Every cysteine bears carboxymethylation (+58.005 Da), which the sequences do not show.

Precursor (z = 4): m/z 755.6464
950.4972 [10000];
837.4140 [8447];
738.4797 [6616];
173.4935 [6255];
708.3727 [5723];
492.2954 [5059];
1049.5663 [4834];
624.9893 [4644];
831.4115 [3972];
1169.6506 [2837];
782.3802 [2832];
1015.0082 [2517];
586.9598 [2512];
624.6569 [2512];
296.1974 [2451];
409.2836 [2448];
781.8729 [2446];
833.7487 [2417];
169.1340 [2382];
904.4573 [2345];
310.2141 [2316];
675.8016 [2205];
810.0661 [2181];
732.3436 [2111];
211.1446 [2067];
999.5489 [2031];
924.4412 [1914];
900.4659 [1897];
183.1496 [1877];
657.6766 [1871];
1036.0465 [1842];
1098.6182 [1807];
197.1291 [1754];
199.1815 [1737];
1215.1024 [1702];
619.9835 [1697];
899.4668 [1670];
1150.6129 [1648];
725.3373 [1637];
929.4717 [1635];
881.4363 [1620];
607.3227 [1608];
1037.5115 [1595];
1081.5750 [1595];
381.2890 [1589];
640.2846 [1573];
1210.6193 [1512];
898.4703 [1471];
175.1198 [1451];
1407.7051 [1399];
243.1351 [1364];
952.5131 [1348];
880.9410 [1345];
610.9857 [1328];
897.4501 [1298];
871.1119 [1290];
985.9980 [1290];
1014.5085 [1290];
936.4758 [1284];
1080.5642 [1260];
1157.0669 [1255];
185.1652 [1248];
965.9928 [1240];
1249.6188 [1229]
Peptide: LPVVLAN[Deamidated]GQVHAFQHGSDVVIETDFGLR
Certainty: moderate
Also possible: LPVVLANGQ[Deamidated]VHAFQHGSDVVIETDFGLR - very low; LPVVLANGQVHAFQ[Deamidated]HGSDVVIETDFGLR - very low
The fragments leave the site open.
Measured neutral mass: 3018.556 Da
What each peak is under the best match:
950.4972 [10000] = y8+;
837.4140 [8447] = y7+;
738.4797 [6616] = none;
173.4935 [6255] = none;
708.3727 [5723] = y6+;
492.2954 [5059] = y4+;
1049.5663 [4834] = y9+;
624.9893 [4644] = b18+++ isotope;
831.4115 [3972] = none;
1169.6506 [2837] = none;
782.3802 [2832] = none;
1015.0082 [2517] = y18++ isotope;
586.9598 [2512] = none;
624.6569 [2512] = b18+++;
296.1974 [2451] = internal PVV;
409.2836 [2448] = b4+;
781.8729 [2446] = none;
833.7487 [2417] = none;
169.1340 [2382] = none;
904.4573 [2345] = none;
310.2141 [2316] = b3+;
675.8016 [2205] = none;
810.0661 [2181] = none;
732.3436 [2111] = none;
211.1446 [2067] = b2+;
999.5489 [2031] = none;
924.4412 [1914] = none;
900.4659 [1897] = none;
183.1496 [1877] = a2+;
657.6766 [1871] = b19+++;
1036.0465 [1842] = none;
1098.6182 [1807] = none;
197.1291 [1754] = none;
199.1815 [1737] = none;
1215.1024 [1702] = none;
619.9835 [1697] = none;
899.4668 [1670] = none;
1150.6129 [1648] = none;
725.3373 [1637] = none;
929.4717 [1635] = none;
881.4363 [1620] = none;
607.3227 [1608] = y5+;
1037.5115 [1595] = none;
1081.5750 [1595] = none;
381.2890 [1589] = a4+;
640.2846 [1573] = none;
1210.6193 [1512] = none;
898.4703 [1471] = none;
175.1198 [1451] = y1+;
1407.7051 [1399] = y13+;
243.1351 [1364] = none;
952.5131 [1348] = none;
880.9410 [1345] = none;
610.9857 [1328] = none;
897.4501 [1298] = none;
871.1119 [1290] = y24+++;
985.9980 [1290] = none;
1014.5085 [1290] = y18++;
936.4758 [1284] = b18++;
1080.5642 [1260] = none;
1157.0669 [1255] = none;
185.1652 [1248] = none;
965.9928 [1240] = none;
1249.6188 [1229] = y23++

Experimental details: The biological source of the sample is Sus scrofa. Vocal fold dECM made by NaCl lysis, nuclease and isopropanol washes, then cryomilling. Lysates run as a single stacking gel band, reduced with DTT, alkylated with iodoacetic acid, trypsin digested. Nano-LC C18 3 h gradient, Orbitrap Fusion, HCD top speed. Sample details: material: vocal fold; treatment: decellularized. Proteolysis was carried out with trypsin. Instrument for these spectra: Orbitrap Fusion.